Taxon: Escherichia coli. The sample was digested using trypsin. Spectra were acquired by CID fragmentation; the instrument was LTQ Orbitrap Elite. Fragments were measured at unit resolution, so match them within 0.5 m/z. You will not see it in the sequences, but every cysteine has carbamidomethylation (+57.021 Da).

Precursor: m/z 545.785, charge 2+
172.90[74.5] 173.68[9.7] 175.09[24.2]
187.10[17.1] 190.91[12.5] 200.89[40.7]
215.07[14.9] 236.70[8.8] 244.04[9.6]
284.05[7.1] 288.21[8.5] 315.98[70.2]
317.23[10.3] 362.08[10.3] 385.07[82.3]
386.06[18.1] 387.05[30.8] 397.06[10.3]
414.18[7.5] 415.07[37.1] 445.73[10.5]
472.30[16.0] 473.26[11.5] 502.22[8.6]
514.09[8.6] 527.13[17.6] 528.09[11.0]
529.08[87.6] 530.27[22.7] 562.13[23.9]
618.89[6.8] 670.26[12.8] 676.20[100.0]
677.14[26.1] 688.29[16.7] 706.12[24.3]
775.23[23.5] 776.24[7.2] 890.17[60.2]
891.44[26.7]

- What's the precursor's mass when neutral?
  1089.555 Da, the result of (m/z minus 1.00728) times 2.

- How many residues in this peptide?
  Residue count: 10.

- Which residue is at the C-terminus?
  It is arginine (R).

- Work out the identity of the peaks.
  y1+ +R: 175.09
y3+ +PI: 385.07
y5+ +GS: 529.08
y6+ +M[+15.9949]: 676.20
y7+ +V: 775.23
y8+ +D: 890.17
y8++: 445.73
y9++ +L: 502.22
b2+ +SL: 200.89
b3+ +D: 315.98
b4+ +V: 415.07
b5+ +M[+15.9949]: 562.13
b7+ +GS: 706.12
b4-H2O+: 397.06
a2+: 172.90
a4+: 387.05
y3+ iso1: 386.06
y5+ iso1: 530.27
y6+ iso1: 677.14
y7+ iso1: 776.24

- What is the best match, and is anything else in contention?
  SLDVM[+15.9949]GSPIR
Estimated probability: 0.99

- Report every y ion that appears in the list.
  y1, y3, y5, y6, y7, y8 and y9.

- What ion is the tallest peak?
  m/z 676.20 is due to y6+, that is, the last 6 residues (MGSPIR), charge 1+.